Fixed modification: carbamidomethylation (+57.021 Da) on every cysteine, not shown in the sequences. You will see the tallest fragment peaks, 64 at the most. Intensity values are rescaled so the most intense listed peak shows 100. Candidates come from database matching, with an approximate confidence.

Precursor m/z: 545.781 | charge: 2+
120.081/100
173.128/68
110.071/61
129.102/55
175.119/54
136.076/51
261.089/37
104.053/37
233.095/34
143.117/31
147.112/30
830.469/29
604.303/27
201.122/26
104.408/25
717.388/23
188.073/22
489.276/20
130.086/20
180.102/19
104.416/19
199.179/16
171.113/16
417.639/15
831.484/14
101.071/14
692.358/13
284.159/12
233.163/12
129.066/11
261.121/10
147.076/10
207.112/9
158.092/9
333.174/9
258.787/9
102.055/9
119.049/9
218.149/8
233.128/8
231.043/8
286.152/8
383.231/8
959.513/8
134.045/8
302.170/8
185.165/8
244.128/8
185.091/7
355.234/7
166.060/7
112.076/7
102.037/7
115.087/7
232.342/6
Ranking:
- MELIDNISR - 99%
Molecular formula: C45H79N13O16S
Species: Bordetella bronchiseptica
Neutral mass: 1089.547 Da
Marked peaks:
  175.119 y1
  261.089 b2
  104.053 immonium M
  233.095 a2
  830.469 y7
  604.303 y5
  717.388 y6
  489.276 y4
  158.092 y1-NH3
  102.055 immonium E
  959.513 y8

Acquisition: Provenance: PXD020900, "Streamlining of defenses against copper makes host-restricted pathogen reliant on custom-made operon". Sample organism: Bordetella bronchiseptica. Proteins were subjected to digestion with trypsin. Spectrometer: Q Exactive.